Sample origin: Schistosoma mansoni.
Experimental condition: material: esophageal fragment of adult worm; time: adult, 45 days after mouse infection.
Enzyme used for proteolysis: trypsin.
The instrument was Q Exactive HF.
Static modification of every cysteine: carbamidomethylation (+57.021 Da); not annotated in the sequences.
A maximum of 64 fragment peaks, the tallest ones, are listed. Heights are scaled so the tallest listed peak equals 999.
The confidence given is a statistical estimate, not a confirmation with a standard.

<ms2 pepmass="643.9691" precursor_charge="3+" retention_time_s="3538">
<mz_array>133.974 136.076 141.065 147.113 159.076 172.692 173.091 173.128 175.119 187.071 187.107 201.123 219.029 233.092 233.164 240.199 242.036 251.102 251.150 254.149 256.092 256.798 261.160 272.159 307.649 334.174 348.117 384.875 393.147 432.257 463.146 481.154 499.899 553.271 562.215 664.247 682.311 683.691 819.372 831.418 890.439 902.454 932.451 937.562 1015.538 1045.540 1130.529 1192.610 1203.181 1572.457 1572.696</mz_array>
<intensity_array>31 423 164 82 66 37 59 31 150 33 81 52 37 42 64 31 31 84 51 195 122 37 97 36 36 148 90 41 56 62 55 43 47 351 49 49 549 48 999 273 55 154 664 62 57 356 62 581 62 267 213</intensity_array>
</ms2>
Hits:
  GTDDYSVFLLHEGSYAR: 99%
Formula: C86H124N22O29
Precursor mass error: -2.6 ppm
Explained intensity: 68%
Bond coverage: 8 of 16
Protein match: Metallo-beta-lactamase domain-containing protein 1 (A0A5K4F0M2)
Observed mass: 1928.885 Da
Labelled peaks: {"136.08": "immonium Y", "141.07": "b2-H2O", "159.08": "b2", "175.12": "y1", "187.07": "int EG", "187.11": "int SV", "233.09": "int YS-H2O", "233.16": "int FL-CO", "251.10": "int YS", "251.15": "int LH", "256.09": "b3-H2O", "261.16": "int FL", "334.17": "int SVF", "481.15": "int DDYS", "553.27": "y5", "682.31": "y6", "819.37": "y7", "932.45": "y8", "1045.54": "y9", "1192.61": "y10"}
Probable second peptide in the scan: ATVLAGELDELR (2+, m/z 643.85): b2 173.09, b3 272.16, y7 831.42, y8 902.45, y9 1015.54